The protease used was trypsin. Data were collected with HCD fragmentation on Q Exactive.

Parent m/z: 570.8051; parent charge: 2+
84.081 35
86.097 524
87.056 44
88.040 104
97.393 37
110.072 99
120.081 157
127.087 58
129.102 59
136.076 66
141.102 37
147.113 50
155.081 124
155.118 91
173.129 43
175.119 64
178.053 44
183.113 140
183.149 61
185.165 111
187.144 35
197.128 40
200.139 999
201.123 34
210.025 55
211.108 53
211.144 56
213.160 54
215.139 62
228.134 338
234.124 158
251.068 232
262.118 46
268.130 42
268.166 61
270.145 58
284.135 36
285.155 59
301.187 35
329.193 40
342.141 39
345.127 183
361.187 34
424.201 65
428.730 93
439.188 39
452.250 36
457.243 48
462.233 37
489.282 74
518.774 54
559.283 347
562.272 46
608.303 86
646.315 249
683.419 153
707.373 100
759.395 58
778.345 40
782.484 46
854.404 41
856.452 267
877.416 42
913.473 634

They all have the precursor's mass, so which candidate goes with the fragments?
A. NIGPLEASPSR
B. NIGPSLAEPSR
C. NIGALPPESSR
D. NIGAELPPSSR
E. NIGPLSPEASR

E, namely NIGPLSPEASR. The b and y ions that match come to 9 for A, 9 for B, 7 for C, 7 for D and 11 for E.

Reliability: high, 99%
Fragment annotation: 86.10 = imm. L/I | 87.06 = a1 | 127.09 = int(GP-CO) | 155.08 = int(GP) | 173.13 = int(LS-CO) | 175.12 = y1 | 183.11 = int(LS-H2O) | 183.15 = int(PL-CO) | 200.14 = a2 | 201.12 = int(LS) | 211.11 = b2-NH3 | 211.14 = int(PL) | 228.13 = b2 | 268.13 = b3-NH3 | 268.17 = int(IGP) | 285.16 = b3 | 428.73 = y8²⁺ | 457.24 = y9²⁺ | 462.23 = y4 | 559.28 = y5 | 646.32 = y6 | 759.40 = y7 | 856.45 = y8 | 913.47 = y9
Probably co-isolated: SSLM[Oxidation]VGSYGPK, 2+, precursor 571.28. Ions: 147.11 = y1 | 301.19 = y3 | 608.30 = y6 | 707.37 = y7 | 854.40 = y8